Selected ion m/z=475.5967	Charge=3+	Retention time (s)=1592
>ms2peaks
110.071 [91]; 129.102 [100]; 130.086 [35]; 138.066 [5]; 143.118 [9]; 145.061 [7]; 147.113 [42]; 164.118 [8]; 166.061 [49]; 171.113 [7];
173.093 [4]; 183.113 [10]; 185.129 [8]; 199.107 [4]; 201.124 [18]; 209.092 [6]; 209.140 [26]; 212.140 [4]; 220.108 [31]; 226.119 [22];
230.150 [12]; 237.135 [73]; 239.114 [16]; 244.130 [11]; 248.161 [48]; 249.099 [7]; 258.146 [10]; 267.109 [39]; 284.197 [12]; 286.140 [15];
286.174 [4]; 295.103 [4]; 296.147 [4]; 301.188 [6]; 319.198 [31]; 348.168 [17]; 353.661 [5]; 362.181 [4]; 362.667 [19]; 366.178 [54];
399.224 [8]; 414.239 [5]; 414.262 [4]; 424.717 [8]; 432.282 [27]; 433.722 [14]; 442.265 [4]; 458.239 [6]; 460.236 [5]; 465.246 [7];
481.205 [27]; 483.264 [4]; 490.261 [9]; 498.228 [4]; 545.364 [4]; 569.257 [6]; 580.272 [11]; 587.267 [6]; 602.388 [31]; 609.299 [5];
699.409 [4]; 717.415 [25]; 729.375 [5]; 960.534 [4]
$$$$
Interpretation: VHEVDKN(+0.98)GILATK, near certain
PTMs: deamidation on N7
Molecular formula: C62H105N17O21
Precursor mass error: +0.8 ppm
Share of listed intensity explained: 73%
Backbone bonds with an ion: 11 of 12
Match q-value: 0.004
From protein: Putative nickel insertion protein (larC, A0A8T5C467)
Order not shown by the fragments: V1-H2
Matched peaks:
m/z 110.071: immonium H
m/z 129.102: y1-H2O
m/z 130.086: y1-NH3
m/z 143.118: int. GI-CO
m/z 147.113: y1
m/z 171.113: int. GI
m/z 173.093: int. AT
m/z 185.129: int. LA
m/z 209.140: a2
m/z 230.150: y2-H2O
m/z 237.135: b2
m/z 239.114: int. HE-CO
m/z 244.130: int. DK
m/z 248.161: y2
m/z 249.099: int. HE-H2O
m/z 267.109: int. HE
m/z 284.197: int. GIL
m/z 286.140: int. N(+0.98)GI
m/z 286.174: int. LAT
m/z 301.188: y3-H2O
m/z 319.198: y3
m/z 348.168: b3-H2O
m/z 366.178: b3
m/z 399.224: int. N(+0.98)GIL
m/z 432.282: y4
m/z 465.246: b4
m/z 481.205: int. HEVD
m/z 545.364: y5
m/z 580.272: b5
m/z 602.388: y6
m/z 699.409: y7-H2O
m/z 717.415: y7
m/z 960.534: y9

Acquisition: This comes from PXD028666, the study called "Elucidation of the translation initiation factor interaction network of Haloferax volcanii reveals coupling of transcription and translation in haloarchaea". Sample: Haloferax volcanii. Conditions of this sample: material: cytoplasmic extract, nickel affinity eluate; extract: His6-tag co-affinity isolation, tryptic digest. For digestion, trypsin was used. Which instrument and fragmentation? LTQ Orbitrap Velos and HCD.